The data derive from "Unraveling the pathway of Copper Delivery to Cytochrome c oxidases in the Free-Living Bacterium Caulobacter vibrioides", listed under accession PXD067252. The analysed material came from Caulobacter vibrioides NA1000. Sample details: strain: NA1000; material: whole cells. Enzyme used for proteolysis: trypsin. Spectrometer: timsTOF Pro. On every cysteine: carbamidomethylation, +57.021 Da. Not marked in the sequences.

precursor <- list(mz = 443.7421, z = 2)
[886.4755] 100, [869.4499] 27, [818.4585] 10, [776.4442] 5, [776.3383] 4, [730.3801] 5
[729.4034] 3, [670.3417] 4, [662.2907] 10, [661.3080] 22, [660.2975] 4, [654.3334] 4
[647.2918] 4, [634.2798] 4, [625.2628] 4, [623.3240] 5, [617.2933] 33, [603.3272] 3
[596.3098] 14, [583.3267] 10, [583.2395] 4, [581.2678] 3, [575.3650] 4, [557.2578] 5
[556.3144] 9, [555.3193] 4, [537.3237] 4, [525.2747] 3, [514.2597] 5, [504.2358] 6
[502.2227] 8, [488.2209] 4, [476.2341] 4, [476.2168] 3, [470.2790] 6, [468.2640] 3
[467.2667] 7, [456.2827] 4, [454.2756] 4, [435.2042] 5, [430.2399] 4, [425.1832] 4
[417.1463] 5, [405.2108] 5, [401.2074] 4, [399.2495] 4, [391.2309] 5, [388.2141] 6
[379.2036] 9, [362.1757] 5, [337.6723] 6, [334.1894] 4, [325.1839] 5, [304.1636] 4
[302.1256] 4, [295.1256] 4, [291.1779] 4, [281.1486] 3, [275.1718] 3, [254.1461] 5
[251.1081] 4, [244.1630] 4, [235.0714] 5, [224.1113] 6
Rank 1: RLPSEER
Confidence in the match: 0.90
PTMs: none
Chemical formula: C36H63N13O13
Monoisotopic mass: 885.4668 Da
Explained intensity: 34%
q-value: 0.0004
Annotation:
[886.4755] 100 [prec+], [869.4499] 27 [unassigned], [818.4585] 10 [unassigned], [776.4442] 5 [unassigned], [776.3383] 4 [unassigned], [730.3801] 5 [y6+]
[729.4034] 3 [unassigned], [670.3417] 4 [unassigned], [662.2907] 10 [unassigned], [661.3080] 22 [unassigned], [660.2975] 4 [unassigned], [654.3334] 4 [unassigned]
[647.2918] 4 [unassigned], [634.2798] 4 [unassigned], [625.2628] 4 [unassigned], [623.3240] 5 [unassigned], [617.2933] 33 [y5+], [603.3272] 3 [unassigned]
[596.3098] 14 [unassigned], [583.3267] 10 [b5+], [583.2395] 4 [unassigned], [581.2678] 3 [unassigned], [575.3650] 4 [unassigned], [557.2578] 5 [unassigned]
[556.3144] 9 [unassigned], [555.3193] 4 [unassigned], [537.3237] 4 [unassigned], [525.2747] 3 [unassigned], [514.2597] 5 [unassigned], [504.2358] 6 [unassigned]
[502.2227] 8 [y4-H2O+], [488.2209] 4 [unassigned], [476.2341] 4 [unassigned], [476.2168] 3 [unassigned], [470.2790] 6 [unassigned], [468.2640] 3 [unassigned]
[467.2667] 7 [unassigned], [456.2827] 4 [unassigned], [454.2756] 4 [b4+], [435.2042] 5 [unassigned], [430.2399] 4 [unassigned], [425.1832] 4 [unassigned]
[417.1463] 5 [unassigned], [405.2108] 5 [unassigned], [401.2074] 4 [unassigned], [399.2495] 4 [unassigned], [391.2309] 5 [unassigned], [388.2141] 6 [unassigned]
[379.2036] 9 [unassigned], [362.1757] 5 [unassigned], [337.6723] 6 [unassigned], [334.1894] 4 [unassigned], [325.1839] 5 [unassigned], [304.1636] 4 [y2+]
[302.1256] 4 [unassigned], [295.1256] 4 [unassigned], [291.1779] 4 [unassigned], [281.1486] 3 [unassigned], [275.1718] 3 [unassigned], [254.1461] 5 [unassigned]
[251.1081] 4 [unassigned], [244.1630] 4 [unassigned], [235.0714] 5 [unassigned], [224.1113] 6 [unassigned]